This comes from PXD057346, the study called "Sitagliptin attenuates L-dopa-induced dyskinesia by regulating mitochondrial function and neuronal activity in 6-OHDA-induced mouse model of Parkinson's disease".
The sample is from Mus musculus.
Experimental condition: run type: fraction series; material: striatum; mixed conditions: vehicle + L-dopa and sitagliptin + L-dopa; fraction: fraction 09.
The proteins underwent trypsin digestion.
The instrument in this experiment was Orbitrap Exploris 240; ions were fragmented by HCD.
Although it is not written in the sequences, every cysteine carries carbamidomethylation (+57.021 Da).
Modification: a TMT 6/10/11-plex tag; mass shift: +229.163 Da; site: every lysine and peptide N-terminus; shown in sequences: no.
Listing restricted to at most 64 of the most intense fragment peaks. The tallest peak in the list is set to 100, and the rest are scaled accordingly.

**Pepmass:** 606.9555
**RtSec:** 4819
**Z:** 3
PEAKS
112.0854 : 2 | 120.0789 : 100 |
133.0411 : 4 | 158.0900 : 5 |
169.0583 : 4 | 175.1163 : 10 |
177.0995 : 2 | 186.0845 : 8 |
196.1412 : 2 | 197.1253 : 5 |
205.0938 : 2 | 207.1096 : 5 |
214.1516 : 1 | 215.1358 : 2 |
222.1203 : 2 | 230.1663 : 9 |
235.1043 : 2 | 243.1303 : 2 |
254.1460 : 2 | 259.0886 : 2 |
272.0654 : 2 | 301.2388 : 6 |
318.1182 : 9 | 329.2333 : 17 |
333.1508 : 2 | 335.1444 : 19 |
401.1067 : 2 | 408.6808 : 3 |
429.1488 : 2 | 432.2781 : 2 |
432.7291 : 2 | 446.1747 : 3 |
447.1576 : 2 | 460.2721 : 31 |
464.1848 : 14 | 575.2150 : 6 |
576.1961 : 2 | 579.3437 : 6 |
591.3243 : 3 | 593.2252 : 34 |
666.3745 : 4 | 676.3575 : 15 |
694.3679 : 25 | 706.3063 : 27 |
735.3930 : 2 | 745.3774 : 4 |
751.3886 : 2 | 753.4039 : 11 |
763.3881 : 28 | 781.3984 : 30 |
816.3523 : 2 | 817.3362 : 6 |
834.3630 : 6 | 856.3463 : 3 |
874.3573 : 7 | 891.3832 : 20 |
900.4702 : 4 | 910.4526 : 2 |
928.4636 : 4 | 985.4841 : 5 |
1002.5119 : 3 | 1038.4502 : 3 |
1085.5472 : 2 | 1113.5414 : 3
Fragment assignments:
- y1, 175.1163
- y2, 335.1444
- y3, 464.1848
- y4, 593.2252
- y5, 706.3063
- y6, 834.3630
- y7, 891.3832
- y8, 1038.4502
- b1, 329.2333
- b2, 460.2721
- b4, 694.3679
- b5, 781.3984
- b6, 928.4636
- b7, 985.4841
- b8, 1113.5414
- y1-NH3, 158.0900
- y2-NH3, 318.1182
- y3-H2O, 446.1747
- y3-NH3, 447.1576
- y4-H2O, 575.2150
- y4-NH3, 576.1961
- y6-H2O, 816.3523
- y6-NH3, 817.3362
- y6-H2O²⁺, 408.6808
- y7-NH3, 874.3573
- b4-H2O, 676.3575
- b5-H2O, 763.3881
- b6-H2O, 910.4526
- a1, 301.2388
- a2, 432.2781
- a3, 579.3437
- a4, 666.3745
- a5, 753.4039
- a6, 900.4702
- a8, 1085.5472
- int. FG-CO, 177.0995
- int. GQ, 186.0845
- int. FG, 205.0938
- int. FS-CO, 207.1096
- int. IE-CO, 215.1358
- int. FS, 235.1043
- int. IE, 243.1303
- int. EE, 259.0886
- int. FGQ, 333.1508
- immonium R-NH3, 112.0854
- immonium F, 120.0789
- immonium C(cam), 133.0411
- whole tag, 230.1663
ID: VMFSSFGQIEECR
Confidence in the match: 99%
Alternatives: none
Chemical formula: C76[13C]4H124N19[15N]O24S2; Calculated mass: 1817.8643 Da; Precursor error: -10.8 ppm; Share of listed intensity explained: 93%; Bonds covered: 11 of 12; Organism: Mus musculus; Observed mass: 1817.845 Da; Residues the ladder does not order: F3-S4